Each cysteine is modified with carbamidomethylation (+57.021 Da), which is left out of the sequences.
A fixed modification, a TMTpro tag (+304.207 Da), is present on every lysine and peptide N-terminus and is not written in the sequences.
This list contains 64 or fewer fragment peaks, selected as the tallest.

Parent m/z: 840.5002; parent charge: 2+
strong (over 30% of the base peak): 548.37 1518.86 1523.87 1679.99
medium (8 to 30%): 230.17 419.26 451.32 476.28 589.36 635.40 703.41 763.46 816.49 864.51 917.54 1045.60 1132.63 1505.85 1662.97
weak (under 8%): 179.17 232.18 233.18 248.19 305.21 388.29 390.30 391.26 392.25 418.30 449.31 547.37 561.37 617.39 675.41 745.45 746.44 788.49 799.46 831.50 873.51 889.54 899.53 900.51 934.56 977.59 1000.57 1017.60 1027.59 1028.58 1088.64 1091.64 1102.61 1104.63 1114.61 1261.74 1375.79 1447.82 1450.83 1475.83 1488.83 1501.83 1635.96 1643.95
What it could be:
* NGLNLTQSPK (99%)
Modifications: only the fixed ones
Molecular formula: C61[13C]14H128N16[15N]4O22
Monoisotopic mass: 1678.9863 Da
Precursor error: -0.3 ppm
Backbone bonds with an ion: 9 of 9
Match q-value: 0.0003
Neutral mass: 1678.986 Da
Peak assignments: 451.32: y1 | 548.37: y2 | 635.40: y3 | 763.46: y4 | 864.51: y5 | 977.59: y6 | 1091.64: y7 | 1261.74: y9 | 419.26: b1 | 476.28: b2 | 589.36: b3 | 703.41: b4 | 816.49: b5 | 917.54: b6 | 1045.60: b7 | 1132.63: b8 | 617.39: y3-18 | 745.45: y4-18 | 746.44: y4-17 | 799.46: b5-17 | 899.53: b6-18 | 900.51: b6-17 | 1027.59: b7-18 | 1028.58: b7-17 | 1114.61: b8-18 | 391.26: a1 | 561.37: a3 | 675.41: a4 | 788.49: a5 | 889.54: a6 | 1017.60: a7 | 1104.63: a8 | 831.50: parent-18(2+) | 1679.99: parent | 305.21: intact tag

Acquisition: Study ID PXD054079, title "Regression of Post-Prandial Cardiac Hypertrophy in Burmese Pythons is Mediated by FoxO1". The biological source of the sample is Python bivittatus. Experimental condition: material: heart ventricle tissue; mixed: pooled feeding timepoints (TMT multiplex). Digestion of the proteins employed trypsin. Instrument used: Q Exactive HF-X. Fragment m/z values are singly charged equivalents where a charge could be assigned, and as recorded otherwise.